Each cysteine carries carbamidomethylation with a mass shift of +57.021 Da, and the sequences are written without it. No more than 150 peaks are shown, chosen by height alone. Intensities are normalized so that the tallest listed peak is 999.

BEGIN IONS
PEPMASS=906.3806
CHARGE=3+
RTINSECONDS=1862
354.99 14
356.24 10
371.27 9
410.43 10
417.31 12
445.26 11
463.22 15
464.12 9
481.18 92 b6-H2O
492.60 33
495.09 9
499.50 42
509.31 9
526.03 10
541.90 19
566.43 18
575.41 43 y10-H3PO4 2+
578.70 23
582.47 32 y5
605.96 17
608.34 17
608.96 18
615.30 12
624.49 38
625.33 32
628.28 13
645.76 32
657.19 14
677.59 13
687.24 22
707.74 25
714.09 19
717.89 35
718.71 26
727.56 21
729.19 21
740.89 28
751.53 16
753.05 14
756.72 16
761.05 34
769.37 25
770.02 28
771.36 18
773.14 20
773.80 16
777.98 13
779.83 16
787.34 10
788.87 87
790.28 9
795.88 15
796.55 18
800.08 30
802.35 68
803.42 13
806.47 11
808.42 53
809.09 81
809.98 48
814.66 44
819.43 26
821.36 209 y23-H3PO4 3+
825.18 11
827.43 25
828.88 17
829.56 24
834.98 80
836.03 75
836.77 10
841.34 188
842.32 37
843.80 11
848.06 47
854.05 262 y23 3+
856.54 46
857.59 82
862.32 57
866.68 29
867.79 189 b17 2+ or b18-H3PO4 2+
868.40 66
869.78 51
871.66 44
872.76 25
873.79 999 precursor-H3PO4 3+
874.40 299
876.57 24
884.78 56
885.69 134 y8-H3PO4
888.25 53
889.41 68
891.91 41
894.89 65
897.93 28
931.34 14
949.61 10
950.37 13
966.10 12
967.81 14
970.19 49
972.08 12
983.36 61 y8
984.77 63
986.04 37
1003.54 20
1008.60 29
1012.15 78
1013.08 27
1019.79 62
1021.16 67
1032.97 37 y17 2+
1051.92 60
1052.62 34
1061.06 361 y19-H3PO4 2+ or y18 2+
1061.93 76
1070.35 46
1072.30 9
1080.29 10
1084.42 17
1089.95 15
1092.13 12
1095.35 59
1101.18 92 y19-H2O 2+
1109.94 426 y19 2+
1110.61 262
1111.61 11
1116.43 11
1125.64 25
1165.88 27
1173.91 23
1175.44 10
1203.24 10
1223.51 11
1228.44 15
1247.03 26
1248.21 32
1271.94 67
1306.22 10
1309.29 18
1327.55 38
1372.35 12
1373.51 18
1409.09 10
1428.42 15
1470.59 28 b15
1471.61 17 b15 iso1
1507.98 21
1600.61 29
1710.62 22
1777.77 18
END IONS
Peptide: ASGPGEPGPQAPSRT[Phospho]PS[Phospho]PHS[Phospho]PNPVR
Posterior probability: 0.40
Runners-up: ASGPGEPGPQAPS[Phospho]RTPS[Phospho]PHS[Phospho]PNPVR, 0.30; ASGPGEPGPQAPS[Phospho]RT[Phospho]PSPHS[Phospho]PNPVR, 0.05; none of these, 0.25
Localization is not certain.
Neutral mass: 2716.120 Da

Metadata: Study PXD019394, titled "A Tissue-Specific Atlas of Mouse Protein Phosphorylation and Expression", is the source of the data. Taxon: Mus musculus. Conditions of this sample: run type: fraction series; material: testis; extract: phosphopeptides, SCX-IMAC enrichment; fraction: 6. Proteins were subjected to digestion with trypsin. MS/MS on LTQ Orbitrap, fragmentation by CID. The fragment scans are low resolution (about ±0.5 m/z).